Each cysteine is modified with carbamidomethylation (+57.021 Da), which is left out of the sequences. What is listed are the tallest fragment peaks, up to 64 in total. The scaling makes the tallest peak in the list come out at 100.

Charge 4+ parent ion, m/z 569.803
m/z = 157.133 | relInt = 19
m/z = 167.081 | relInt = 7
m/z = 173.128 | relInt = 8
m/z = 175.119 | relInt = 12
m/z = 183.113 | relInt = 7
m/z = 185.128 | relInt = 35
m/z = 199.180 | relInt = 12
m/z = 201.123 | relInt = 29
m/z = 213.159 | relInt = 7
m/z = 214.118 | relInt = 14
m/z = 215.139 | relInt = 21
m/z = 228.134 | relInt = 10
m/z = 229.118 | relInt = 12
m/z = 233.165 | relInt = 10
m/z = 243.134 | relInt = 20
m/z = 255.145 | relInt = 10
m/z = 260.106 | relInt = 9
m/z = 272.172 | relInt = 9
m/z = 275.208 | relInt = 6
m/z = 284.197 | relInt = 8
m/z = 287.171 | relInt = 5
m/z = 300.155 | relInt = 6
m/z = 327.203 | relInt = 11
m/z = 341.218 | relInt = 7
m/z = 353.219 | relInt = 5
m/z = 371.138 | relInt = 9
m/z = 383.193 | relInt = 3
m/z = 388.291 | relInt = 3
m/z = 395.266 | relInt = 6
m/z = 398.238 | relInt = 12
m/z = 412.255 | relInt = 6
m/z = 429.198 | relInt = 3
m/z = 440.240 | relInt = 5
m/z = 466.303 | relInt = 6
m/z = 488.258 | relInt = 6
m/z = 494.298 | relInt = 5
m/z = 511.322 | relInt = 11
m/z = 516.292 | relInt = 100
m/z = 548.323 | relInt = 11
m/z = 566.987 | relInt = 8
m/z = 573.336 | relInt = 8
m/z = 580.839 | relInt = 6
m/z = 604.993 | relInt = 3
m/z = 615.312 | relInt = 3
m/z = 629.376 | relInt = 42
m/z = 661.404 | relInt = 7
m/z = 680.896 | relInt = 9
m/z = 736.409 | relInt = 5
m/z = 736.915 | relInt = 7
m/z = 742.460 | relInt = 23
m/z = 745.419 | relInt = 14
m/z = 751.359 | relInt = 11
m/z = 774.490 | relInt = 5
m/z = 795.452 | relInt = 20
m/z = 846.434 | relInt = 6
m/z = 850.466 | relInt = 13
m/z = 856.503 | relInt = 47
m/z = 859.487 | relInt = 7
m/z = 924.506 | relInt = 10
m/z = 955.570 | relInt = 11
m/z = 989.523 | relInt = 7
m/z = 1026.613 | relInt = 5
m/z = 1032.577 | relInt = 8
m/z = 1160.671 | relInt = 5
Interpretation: ADLEMQVESLKEELICLKK
Chance of being right: 0.99
Elemental formula: C98H170N24O33S2 | Observed mass: 2275.183 Da | Order not shown by the fragments: A1-L3, M5-V7, S9-L10
Assigned peaks: 745.419 = y12^2+ | 850.466 = y14-NH3^2+ | 548.323 = y4 | 924.506 = y15^2+ | 680.896 = y11^2+ | 1032.577 = y8 | 661.404 = y5 | 736.915 = y12-H2O^2+ iso1 | 300.155 = b3 | 275.208 = y2 | 580.839 = y9^2+ | 774.490 = y6 | 1160.671 = y9 | 736.409 = y12-H2O^2+ | 429.198 = b4 | 388.291 = y3

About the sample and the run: The analysed material came from Capra hircus. Conditions of this sample: material: rumen fluid. enzyme=trypsin. The measurements were made on Q Exactive HF.